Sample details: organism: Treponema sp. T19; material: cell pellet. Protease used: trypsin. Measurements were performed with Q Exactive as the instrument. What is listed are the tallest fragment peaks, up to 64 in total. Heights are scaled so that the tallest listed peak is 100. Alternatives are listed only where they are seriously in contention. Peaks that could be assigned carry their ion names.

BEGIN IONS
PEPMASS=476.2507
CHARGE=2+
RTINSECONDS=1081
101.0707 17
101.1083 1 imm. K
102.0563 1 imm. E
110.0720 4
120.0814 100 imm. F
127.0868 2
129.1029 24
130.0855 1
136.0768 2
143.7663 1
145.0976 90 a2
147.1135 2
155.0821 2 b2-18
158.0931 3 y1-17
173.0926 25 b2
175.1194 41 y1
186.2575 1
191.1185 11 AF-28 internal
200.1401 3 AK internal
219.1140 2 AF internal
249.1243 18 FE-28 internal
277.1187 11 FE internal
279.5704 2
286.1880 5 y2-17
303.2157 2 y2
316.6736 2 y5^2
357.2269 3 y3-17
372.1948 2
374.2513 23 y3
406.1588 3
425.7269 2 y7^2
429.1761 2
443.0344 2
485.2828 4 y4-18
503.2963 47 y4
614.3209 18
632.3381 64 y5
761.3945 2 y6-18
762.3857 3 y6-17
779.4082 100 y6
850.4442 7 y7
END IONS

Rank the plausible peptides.
TAFEEAKR
Match confidence: 0.99
Other contenders: nothing close

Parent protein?
Flagellar assembly protein FliH (HMPREF9195_02250, A0AA87TE16, Treponema medium), residues 85 to 92.

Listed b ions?
b2.